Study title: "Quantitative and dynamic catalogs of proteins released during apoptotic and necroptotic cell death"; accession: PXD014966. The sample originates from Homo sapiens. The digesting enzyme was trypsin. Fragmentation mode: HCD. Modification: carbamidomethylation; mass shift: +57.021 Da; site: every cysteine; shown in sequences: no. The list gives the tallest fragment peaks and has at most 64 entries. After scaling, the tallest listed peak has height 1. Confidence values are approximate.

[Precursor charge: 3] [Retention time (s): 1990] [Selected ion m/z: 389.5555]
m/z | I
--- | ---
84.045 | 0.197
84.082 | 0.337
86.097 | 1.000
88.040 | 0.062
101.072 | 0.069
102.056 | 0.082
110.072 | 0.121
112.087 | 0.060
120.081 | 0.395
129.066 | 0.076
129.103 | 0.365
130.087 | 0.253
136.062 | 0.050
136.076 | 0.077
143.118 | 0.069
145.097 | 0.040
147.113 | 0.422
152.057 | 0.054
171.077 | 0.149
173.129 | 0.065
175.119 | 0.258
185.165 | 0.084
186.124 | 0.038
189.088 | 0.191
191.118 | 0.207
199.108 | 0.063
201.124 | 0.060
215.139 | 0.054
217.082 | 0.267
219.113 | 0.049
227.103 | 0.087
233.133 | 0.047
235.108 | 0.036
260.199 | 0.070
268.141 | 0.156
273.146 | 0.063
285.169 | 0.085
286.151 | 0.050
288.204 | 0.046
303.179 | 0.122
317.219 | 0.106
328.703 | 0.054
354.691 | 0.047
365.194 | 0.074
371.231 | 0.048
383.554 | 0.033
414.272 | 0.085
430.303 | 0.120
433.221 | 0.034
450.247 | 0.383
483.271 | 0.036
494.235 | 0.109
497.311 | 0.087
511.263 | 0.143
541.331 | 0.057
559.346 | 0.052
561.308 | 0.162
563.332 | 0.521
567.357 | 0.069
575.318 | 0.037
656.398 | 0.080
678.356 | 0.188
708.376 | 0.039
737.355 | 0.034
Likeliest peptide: QRPEPELGLK 0.99
Molecular formula: C51H87N15O16
Calculated mass: 1165.6455 Da
Precursor mass error: -0.7 ppm
Peaks accounted for: 147.113: y1; 260.199: y2; 317.219: y3; 430.303: y4; 559.346: y5; 656.398: y6; 328.703: y6++; 285.169: b2; 511.263: b4; 737.355: b6; 129.103: y1-H2O; 130.087: y1-NH3; 541.331: y5-H2O; 268.141: b2-NH3; 365.194: b3-NH3; 494.235: b4-NH3; 101.072: a1; 483.271: a4; 383.554: precursor-H2O+++; 84.045: immonium E-H2O; 84.082: immonium K-NH3; 86.097: immonium L/I; 102.056: immonium E; 112.087: immonium R-NH3